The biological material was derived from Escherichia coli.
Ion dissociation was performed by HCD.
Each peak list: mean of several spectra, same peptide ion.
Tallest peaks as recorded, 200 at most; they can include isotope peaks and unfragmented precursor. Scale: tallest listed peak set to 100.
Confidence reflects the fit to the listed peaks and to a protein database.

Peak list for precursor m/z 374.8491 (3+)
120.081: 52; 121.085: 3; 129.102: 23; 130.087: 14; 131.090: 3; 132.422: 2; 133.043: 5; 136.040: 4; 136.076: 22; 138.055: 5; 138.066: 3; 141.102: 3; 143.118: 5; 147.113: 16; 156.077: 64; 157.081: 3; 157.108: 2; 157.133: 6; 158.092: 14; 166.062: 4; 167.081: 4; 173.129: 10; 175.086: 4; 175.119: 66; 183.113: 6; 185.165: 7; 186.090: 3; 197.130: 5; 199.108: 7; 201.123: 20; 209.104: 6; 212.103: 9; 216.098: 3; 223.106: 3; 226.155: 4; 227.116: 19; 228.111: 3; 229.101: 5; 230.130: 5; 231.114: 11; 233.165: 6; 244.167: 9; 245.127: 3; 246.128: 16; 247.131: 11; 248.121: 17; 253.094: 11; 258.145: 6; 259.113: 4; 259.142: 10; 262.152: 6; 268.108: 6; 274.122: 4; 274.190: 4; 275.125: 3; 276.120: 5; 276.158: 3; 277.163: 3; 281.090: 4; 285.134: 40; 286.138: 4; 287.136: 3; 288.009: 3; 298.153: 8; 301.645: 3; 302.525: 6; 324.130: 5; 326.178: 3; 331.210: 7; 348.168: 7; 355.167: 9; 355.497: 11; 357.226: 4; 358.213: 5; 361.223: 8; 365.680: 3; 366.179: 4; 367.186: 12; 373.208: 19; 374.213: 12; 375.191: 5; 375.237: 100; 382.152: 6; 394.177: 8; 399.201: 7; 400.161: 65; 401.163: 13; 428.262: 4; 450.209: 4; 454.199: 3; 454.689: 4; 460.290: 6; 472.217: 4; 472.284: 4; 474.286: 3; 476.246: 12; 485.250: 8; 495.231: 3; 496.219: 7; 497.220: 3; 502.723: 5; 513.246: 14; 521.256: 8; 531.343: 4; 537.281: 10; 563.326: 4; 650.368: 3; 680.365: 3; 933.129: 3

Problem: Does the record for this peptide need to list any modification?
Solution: No, there is none to report.

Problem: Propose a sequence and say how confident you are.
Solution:
#1 FHDIPNTAAH [99%]

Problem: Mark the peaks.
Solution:
120.081  F immonium
121.085  F immonium+i
138.066  y1-H2O
156.077  y1
157.081  y1+i
209.104  y2-H2O
227.116  y2
248.121  b4-H2O²⁺
285.134  b2
286.138  b2+i
287.136  internal NTA
298.153  y3
366.179  internal HDI
382.152  b3-H2O
399.201  y4
400.161  b3
401.163  b3+i
485.250  a4
495.231  b4-H2O
496.219  y5-NH3
497.220  y5-NH3+i
513.246  b4

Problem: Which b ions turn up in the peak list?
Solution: b2, b3 and b4.

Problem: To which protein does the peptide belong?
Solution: Orotidine 5'-phosphate decarboxylase (pyrF, P08244), residues 74 to 83.

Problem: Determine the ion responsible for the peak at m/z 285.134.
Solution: m/z 285.134 is identified as b2, representing the first 2 residues (FH), charge 1+.